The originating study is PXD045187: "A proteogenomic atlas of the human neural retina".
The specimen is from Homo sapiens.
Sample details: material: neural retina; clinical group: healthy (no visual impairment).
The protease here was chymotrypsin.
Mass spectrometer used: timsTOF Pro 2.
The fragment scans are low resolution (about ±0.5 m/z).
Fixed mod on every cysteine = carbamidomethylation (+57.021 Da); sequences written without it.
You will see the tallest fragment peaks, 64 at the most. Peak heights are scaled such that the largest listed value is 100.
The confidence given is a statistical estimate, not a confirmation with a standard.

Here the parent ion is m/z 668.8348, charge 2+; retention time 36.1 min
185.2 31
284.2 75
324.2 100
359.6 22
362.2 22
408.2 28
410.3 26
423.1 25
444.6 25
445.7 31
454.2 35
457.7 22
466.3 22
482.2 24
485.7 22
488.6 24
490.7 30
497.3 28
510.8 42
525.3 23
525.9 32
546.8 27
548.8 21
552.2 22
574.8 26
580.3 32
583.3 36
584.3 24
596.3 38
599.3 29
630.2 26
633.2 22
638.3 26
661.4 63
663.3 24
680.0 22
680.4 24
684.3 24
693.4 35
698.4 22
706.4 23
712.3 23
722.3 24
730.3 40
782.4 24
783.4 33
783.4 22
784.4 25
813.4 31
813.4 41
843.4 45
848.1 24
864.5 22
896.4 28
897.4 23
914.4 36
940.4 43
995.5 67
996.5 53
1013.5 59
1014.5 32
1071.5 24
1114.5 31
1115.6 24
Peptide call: IAVIGDEDTVTGF [very strong, 99%]
Modified residues: none
Formula: C59H93N13O22
Precursor error: -0.6 ppm
Cleavages seen: 9 of 12
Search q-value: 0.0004
Taxon: Homo sapiens
Measured neutral mass: 1335.655 Da
Residues the ladder does not order: I1-A2, D6-E7, G12-F13
Marked peaks: {"185.2": "b2", "284.2": "b3", "324.2": "y3", "423.1": "y4", "454.2": "b5", "680.4": "b7-18", "698.4": "b7", "813.4": "b8", "896.4": "b9-18", "914.4": "b9", "940.4": "y9", "995.5": "b10-18", "996.5": "b10-18 13C", "1013.5": "b10", "1014.5": "b10 13C", "1114.5": "b11", "1115.6": "b11 13C"}